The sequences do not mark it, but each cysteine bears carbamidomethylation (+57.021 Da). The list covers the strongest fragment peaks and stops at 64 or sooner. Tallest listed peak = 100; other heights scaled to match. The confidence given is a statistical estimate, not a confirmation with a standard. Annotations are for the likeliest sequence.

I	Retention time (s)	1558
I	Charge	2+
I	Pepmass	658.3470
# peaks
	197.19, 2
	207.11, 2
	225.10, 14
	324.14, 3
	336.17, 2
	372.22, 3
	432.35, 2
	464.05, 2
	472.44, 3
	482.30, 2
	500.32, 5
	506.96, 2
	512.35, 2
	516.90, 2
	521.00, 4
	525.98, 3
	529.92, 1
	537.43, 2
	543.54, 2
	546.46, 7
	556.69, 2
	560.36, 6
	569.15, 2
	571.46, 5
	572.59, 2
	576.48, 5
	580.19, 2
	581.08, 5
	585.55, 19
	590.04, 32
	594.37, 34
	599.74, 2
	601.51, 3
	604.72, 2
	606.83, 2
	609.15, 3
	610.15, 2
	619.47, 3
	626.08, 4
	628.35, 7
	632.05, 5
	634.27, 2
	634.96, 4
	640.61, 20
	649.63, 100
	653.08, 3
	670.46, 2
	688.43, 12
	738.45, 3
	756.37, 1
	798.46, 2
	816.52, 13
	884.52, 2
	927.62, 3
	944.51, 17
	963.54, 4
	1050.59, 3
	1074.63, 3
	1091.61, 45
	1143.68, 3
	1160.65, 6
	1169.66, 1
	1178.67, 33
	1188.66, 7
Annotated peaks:
m/z 560.36: y4
m/z 688.43: y5 +Q
m/z 816.52: y6 +K
m/z 944.51: y7 +Q
m/z 1091.61: y8 +F
m/z 546.46: y8²⁺
m/z 1178.67: y9 +S
m/z 590.04: y9²⁺
m/z 225.10: b2 +HS
m/z 372.22: b3 +F
m/z 500.32: b4 +Q
m/z 628.35: b5 +K
m/z 756.37: b6 +Q
m/z 884.52: b7 +Q
m/z 1169.66: b9 +RE
m/z 585.55: b9²⁺
m/z 670.46: y5-H2O
m/z 798.46: y6-H2O
m/z 927.62: y7-NH3
m/z 1074.63: y8-NH3
m/z 1160.65: y9-H2O
m/z 207.11: b2-H2O
m/z 738.45: b6-H2O
m/z 649.63: prec-H2O²⁺
Best match: HSFQKQQREK [very strong]
Modifications: none
Mass error: +0.1 ppm
Matched intensity: 68%
Measured neutral mass: 1314.679 Da

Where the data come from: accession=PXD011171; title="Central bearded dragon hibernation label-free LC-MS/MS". This sample is of Pogona vitticeps origin. The digesting enzyme was trypsin. MS used: Orbitrap Fusion Lumos. Fragment tolerance: 0.5 m/z.